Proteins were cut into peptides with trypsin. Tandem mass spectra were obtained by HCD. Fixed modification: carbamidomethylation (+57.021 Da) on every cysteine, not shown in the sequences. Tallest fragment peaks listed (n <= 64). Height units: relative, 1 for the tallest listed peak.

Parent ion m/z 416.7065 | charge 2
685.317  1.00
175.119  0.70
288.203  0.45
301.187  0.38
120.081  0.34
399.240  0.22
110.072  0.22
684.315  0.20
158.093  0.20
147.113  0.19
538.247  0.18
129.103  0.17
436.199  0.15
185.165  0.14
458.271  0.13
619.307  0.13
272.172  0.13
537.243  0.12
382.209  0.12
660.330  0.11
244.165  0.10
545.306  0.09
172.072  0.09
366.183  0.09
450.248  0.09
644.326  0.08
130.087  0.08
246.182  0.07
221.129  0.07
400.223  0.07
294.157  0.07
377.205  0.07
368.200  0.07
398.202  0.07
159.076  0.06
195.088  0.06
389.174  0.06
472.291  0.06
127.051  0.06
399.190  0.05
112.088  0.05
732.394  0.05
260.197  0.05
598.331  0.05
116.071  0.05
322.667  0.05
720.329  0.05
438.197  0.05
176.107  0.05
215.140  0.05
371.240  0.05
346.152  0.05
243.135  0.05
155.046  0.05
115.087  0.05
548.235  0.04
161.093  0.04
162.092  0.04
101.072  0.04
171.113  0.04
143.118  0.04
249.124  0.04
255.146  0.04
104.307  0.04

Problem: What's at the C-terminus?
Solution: Arginine, written R.

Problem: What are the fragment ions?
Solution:
* 175.119 = y1+ +R
* 450.248 = y3+ +FQ
* 294.157 = y4++ +H
* 644.326 = y5+ +G
* 322.667 = y5++
* 366.183 = y6++ +S
* 158.093 = y1-NH3+
* 161.093 = a2+
* 101.072 = immonium Q
* 110.072 = immonium H
* 112.088 = immonium R-NH3
* 120.081 = immonium F

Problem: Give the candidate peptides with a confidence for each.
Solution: TSGHFQR
Confidence: very likely, 90%
Next best: n/a
Probably co-isolated: GNDSSVPR, 2+, precursor 416.20. Ions: b2+ 172.072, y2+ 272.172, y3+ 371.240, y4+ 458.271, y5+ 545.306, y6+ 660.330